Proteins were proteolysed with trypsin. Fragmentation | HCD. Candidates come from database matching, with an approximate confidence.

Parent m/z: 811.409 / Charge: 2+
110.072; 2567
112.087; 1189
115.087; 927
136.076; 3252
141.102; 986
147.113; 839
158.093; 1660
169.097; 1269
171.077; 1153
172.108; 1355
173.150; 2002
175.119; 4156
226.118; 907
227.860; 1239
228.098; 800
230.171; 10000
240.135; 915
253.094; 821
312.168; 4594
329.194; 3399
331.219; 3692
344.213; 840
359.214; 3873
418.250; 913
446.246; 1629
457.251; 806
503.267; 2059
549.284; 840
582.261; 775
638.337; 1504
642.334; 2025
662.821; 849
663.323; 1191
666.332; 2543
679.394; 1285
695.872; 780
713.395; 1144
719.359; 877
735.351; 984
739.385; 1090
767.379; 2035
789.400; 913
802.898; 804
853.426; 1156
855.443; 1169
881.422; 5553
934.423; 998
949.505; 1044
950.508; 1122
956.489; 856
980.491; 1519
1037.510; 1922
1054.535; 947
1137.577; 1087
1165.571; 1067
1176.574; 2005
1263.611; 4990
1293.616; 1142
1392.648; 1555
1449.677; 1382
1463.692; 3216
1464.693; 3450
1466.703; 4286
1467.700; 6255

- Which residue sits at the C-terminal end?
  R = arginine.

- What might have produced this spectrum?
  (tmt)-ESGYTNVGQQPGR, probability 99%

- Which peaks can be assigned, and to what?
  Imm-R-NH3 at 112.087, Imm-Y at 136.076, y1-NH3 at 158.093, y1 at 175.119, int QP at 226.118, intact tag at 230.171, y3-NH3 at 312.168, y3 at 329.194, a1 at 331.219, b1 at 359.214, a2 at 418.250, b2 at 446.246, y4 at 457.251, b3 at 503.267, a4 at 638.337, y6 at 642.334, b4 at 666.332, a5 at 739.385, b5 at 767.379, parent-NH3++ at 802.898, a6 at 853.426, y8 at 855.443, b6 at 881.422, y9 at 956.489, b7 at 980.491, b8 at 1037.510, a9 at 1137.577, b9 at 1165.571, y11 at 1176.574, y12 at 1263.611

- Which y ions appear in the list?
  y1, y3, y4, y6, y8, y9, y11 and y12.

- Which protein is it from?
  Abnormal oocyte (ao, Q9VKM4), residues 20 to 32.

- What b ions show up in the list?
  b1, b2, b3, b4, b5, b6, b7, b8 and b9.

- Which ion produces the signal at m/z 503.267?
  It is b3 at m/z 503.267: the first 3 residues (ESG), charge 1+.